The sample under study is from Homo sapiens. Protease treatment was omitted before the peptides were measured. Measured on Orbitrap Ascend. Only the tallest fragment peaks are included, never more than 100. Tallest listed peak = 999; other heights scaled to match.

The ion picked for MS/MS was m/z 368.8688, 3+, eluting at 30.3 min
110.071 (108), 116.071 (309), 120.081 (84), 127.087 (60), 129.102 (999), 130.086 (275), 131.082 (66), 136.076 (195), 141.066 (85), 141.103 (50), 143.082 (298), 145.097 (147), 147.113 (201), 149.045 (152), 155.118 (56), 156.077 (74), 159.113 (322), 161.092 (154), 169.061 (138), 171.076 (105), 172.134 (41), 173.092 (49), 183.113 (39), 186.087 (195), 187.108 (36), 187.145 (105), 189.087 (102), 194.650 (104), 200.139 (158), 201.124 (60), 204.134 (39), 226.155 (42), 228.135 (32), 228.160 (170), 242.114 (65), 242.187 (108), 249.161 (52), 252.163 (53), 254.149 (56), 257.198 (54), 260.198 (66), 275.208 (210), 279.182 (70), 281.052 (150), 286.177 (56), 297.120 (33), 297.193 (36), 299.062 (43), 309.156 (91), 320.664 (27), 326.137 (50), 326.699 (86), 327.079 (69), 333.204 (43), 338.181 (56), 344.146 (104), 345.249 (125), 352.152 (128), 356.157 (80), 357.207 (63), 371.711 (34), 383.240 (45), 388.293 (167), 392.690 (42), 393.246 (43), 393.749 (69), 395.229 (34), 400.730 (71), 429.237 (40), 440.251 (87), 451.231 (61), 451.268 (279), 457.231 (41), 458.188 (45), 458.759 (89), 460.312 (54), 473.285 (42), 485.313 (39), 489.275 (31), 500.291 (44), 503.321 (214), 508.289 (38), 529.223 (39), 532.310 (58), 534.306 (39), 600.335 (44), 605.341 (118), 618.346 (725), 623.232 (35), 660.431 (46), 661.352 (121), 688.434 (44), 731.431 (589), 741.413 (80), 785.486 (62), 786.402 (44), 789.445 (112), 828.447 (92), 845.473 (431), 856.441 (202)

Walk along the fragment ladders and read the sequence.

The precursor m/z of 368.8688 at charge 3+ translates to a neutral mass of 1103.585 Da.

Start at 19.018 (water plus a proton) and follow the y series from the C-terminus:
y1 147.113: +128.095 = K
y2 275.208: +128.095 = K
y3 388.293: +113.085 = L/I
y4 503.321: +115.028 = D
y5 618.346: +115.025 = D
y6 731.431: +113.085 = L/I
y7 845.473: +114.042 = N
From the final y ion to the full peptide (MH+): 259.12 = a gap, perhaps C + R, or K + M, or M + Q

Result: [gap 259.12]NLDDLKK, incomplete where a mass is shown. Mass does not tell L from I, so L stands for either.

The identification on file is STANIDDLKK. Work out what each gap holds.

STA accounts for the 259.12 gap (calc. 259.117).
The peptide's calculated mass is 1103.582 Da.

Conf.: secure
Peak annotations: 129.102 [y(1)-H2O], 618.346 [y(5)], 731.431 [y(6)], 845.473 [y(7)], 130.086 [y(1)-NH3], 503.321 [y(4)], 275.208 [y(2)], 147.113 [y(1)], 388.293 [y(3)], 161.092 [a(2)], 171.076 [b(2)-H2O], 344.146 [int IDD], 194.650 [y(3)^2+], 189.087 [b(2)], 828.447 [y(7)-NH3], 458.759 [y(8)^2+], 356.157 [b(4)-H2O], 242.114 [b(3)-H2O], 257.198 [y(2)-H2O], 252.163 [y(4)^2+], 458.188 [int NIDD], 600.335 [y(5)-H2O], 457.231 [int IDDL], 485.313 [y(4)-H2O]